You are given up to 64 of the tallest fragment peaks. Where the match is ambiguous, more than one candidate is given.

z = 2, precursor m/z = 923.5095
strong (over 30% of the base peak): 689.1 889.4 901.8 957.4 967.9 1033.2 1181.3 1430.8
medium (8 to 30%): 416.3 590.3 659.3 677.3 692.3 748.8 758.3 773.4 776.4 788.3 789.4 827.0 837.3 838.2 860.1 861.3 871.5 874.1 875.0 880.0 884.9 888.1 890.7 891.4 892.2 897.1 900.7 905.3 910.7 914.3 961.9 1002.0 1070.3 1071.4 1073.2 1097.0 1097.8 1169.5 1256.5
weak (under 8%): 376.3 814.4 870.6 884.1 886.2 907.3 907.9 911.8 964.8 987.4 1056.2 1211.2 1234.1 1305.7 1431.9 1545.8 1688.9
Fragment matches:
b2 416.3
b4 590.3
b5-H2O or y6-NH3 659.3
b5 677.3
b6-H2O 758.3
y7 773.4
b6 776.4
b7-H2O 871.5
b7 889.4
parent-H2O++ 914.3
y9 957.4
y11 1169.5
y12 1256.5
y14 1430.8
y14 isotope 1431.9
y15 1545.8
Candidates, best first:
* (+229.16)-ADSSSVLPSPLSISTR | 99%
Modified residues: a TMT 6/10/11-plex tag on the N-terminus; Calculated monoisotopic mass: 1845.0046 Da; Precursor mass error: -0.1 ppm; Matched intensity: 30%; Bond coverage: 7 of 15

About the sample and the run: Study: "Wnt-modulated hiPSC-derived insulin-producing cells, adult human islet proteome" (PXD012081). Sample species: Homo sapiens. Sample details: run type: fraction series; material: hiPSC-derived pancreatic endocrine cells and adult pancreatic islets (mixed in TMT pool); extract: basic pH reversed-phase peptide fraction. The digesting enzyme was trypsin. Setup: Orbitrap Fusion, CID. The fragment scans are low resolution (about ±0.5 m/z).